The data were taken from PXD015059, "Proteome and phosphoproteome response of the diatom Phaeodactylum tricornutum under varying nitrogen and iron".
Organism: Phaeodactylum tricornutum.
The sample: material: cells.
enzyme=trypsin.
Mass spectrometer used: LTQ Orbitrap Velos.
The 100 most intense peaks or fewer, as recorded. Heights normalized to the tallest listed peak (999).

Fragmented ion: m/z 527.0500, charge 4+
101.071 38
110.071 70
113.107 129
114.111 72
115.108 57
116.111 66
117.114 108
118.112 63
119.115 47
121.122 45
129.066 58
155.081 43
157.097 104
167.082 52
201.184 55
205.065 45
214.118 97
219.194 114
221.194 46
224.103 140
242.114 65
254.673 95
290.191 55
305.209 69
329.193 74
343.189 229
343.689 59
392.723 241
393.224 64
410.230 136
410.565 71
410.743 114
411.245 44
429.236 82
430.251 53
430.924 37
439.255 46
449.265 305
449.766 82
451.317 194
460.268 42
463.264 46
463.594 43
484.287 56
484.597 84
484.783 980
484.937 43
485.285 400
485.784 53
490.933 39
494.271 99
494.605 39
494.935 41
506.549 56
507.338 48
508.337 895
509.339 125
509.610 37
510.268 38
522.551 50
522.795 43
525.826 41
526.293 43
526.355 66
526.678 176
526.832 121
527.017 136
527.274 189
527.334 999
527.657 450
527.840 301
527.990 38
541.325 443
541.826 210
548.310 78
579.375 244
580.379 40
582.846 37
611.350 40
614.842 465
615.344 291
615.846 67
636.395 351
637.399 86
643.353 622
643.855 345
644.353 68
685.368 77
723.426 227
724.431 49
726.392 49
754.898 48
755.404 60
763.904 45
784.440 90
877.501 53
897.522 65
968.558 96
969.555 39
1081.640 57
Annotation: 451.317 [y1]; 508.337 [y2]; 254.673 [y2++]; 579.375 [y3]; 290.191 [y3++]; 636.395 [y4]; 723.426 [y5]; 410.743 [y6++]; 877.501 [y7]; 439.255 [y7++]; 548.310 [b2]; 685.368 [b3]; 343.189 [b3++]; 784.440 [b4]; 392.723 [b4++]; 897.522 [b5]; 449.265 [b5++]; 968.558 [b6]; 484.783 [b6++]; 1081.640 [b7]; 541.325 [b7++]; 614.842 [b8++]; 643.353 [b9++]; 763.904 [b12++]; 430.251 [y7-H2O++]; 726.392 [b11-H2O++]; 754.898 [b12-H2O++]; 522.551 [precursor-H2O++++]; 522.795 [precursor-NH3++++]; 101.071 [int GA-CO]; 129.066 [int GA]; 155.081 [int GP]; 205.065 [int M[+15.9949]G]; 224.103 [int GPS-H2O]; 242.114 [int GPS]; 110.071 [H immonium]; 305.209 [intact tag]; 113.107 [reporter ion]; 114.111 [reporter ion]; 115.108 [reporter ion]; 116.111 [reporter ion]; 117.114 [reporter ion]; 118.112 [reporter ion]; 119.115 [reporter ion]; 121.122 [reporter ion]; 343.689 [b3++ iso1]; 393.224 [b4++ iso1]; 411.245 [y6++ iso1]; 449.766 [b5++ iso1]; 485.285 [b6++ iso1]; 485.784 [b6++ iso2]; 509.339 [y2 iso1]; 541.826 [b7++ iso1]; 580.379 [y3 iso1]; 615.344 [b8++ iso1]; 615.846 [b8++ iso2]; 637.399 [y4 iso1]; 643.855 [b9++ iso1]; 644.353 [b9++ iso2]; 724.431 [y5 iso1]; 755.404 [b12-H2O++ iso1]; 969.555 [b6 iso1]
Proposed peptide: [+304.2054]-WGHVLAIM[+15.9949]GPSGAGK[+304.2054] (confident)
Modified residues: an iTRAQ 8-plex tag on the N-terminus, oxidation on M8 and an iTRAQ 8-plex tag on K15
Formula: C81[13C]14H153N25[15N]2O24S
Precursor error: -0.2 ppm
Cleavages seen: 13 of 14
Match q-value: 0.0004
Taxon: Phaeodactylum tricornutum
Measured neutral mass: 2104.171 Da